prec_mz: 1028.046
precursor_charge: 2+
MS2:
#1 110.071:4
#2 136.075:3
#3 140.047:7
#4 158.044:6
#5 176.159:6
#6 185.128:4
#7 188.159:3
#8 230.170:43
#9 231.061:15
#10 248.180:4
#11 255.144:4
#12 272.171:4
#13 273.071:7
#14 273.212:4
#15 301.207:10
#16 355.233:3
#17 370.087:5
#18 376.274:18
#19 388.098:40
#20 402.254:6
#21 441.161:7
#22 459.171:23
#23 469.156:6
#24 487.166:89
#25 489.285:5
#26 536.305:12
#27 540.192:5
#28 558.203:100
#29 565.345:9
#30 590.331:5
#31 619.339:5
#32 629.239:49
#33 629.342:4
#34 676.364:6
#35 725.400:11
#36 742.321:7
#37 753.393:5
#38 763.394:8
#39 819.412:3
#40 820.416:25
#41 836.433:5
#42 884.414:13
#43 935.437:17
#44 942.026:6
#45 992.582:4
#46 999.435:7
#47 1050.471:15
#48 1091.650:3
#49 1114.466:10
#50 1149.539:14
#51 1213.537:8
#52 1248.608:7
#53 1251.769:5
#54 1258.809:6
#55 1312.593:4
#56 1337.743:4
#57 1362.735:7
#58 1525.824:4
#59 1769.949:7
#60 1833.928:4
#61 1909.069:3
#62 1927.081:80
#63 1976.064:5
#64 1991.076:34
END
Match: [TMT6plex]-ATSTYM[Oxidation]VQTVVPM[Oxidation]LPR
Assignment confidence: very likely, 90%
Modifications: a TMT 6/10/11-plex tag on the N-terminus, oxidation on M6 and oxidation on M13
Calculated monoisotopic mass: 2054.0743 Da
Explained intensity: 15%
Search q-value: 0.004
Source protein: RNB domain-containing protein (NEMVEDRAFT_v1g21213, A7S1B6)
Location: 348-363
Species: Nematostella vectensis
Order taken from the database: M6-V11, P12-L14, P15-R16
Fragment matches: whole tag at 230.170, a5 at 725.400, b1 at 301.207, y5-CH4SO at 565.345, b11-CH4SO at 1362.735, b2 at 402.254, b4 at 590.331, b6-CH4SO at 836.433, b3 at 489.285, b5 at 753.393, y9-CH4SO at 992.582, a1 at 273.212, y5 at 629.342, y2 at 272.171, y2-NH3 at 255.144, immonium Y at 136.075, y10-CH4SO at 1091.650

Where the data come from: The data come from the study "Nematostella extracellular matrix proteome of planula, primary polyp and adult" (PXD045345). Source species: Nematostella vectensis. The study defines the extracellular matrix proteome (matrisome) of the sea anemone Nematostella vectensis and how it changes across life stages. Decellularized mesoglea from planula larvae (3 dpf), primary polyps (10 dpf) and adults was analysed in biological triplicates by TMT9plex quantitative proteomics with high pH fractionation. Sample conditions: material: decellularized mesoglea (extracellular matrix). The protein sample was treated with trypsin for digestion. The instrument used was Q Exactive.